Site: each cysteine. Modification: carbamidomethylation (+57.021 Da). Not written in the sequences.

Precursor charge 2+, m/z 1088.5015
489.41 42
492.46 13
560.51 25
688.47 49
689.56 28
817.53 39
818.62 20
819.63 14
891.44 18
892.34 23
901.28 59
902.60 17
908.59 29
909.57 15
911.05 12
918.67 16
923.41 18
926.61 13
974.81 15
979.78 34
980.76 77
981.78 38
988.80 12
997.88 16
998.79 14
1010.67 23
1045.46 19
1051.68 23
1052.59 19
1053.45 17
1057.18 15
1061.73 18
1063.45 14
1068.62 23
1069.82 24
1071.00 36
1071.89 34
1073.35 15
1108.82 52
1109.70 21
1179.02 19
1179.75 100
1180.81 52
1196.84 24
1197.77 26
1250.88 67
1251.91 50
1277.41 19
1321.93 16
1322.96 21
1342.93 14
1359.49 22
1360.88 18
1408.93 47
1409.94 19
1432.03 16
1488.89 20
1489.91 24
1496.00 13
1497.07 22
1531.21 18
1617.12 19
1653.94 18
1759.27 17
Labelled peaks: 489.41 (y5), 560.51 (y6), 688.47 (y8), 817.53 (y9), 980.76 (y10), 1108.82 (y11), 1179.75 (y12), 1250.88 (y13), 1321.93 (y14), 1408.93 (y15), 1496.00 (y16), 1653.94 (y18), 901.28 (y19^2), 926.61 (b9), 997.88 (b10), 1068.62 (b11), 1196.84 (b12), 1488.89 (b14), 1617.12 (b16), 908.59 (b9-18), 979.78 (b10-18), 1342.93 (b13-17), 689.56 (y8 iso1), 818.62 (y9 iso1), 909.57 (b9-18 iso1), 981.78 (y10 iso1), 1109.70 (y11 iso1), 1180.81 (y12 iso1), 1251.91 (y13 iso1), 1409.94 (y15 iso1)
Putative peptide: DFIFGTSSAAAQYEGAAAEGGR
Match confidence: 0.99
Also possible: none
Chemical formula: C94H138N26O34
Monoisotopic mass: 2174.9869 Da
Precursor mass error: +0.7 ppm
Bonds covered: 13 of 21
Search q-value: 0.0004
Neutral mass: 2174.988 Da
Order not fixed by the main ion series: D1-I3, G5-T6, G15-A16, A18-R22

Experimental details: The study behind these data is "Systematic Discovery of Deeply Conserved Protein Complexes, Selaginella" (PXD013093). Biological source: Selaginella moellendorffii. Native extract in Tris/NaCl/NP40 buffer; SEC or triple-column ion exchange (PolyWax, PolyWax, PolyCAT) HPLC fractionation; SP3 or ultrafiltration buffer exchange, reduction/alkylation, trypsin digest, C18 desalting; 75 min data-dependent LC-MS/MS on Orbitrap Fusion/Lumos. Recorded for this sample: run type: fraction series; material: green tissue; extract: native protein extract, size exclusion chromatography; fraction: SEC fraction 33. Enzymatic digestion was performed using trypsin. Spectra from Orbitrap Fusion Lumos. MS2 resolution: low (0.5 m/z tolerance).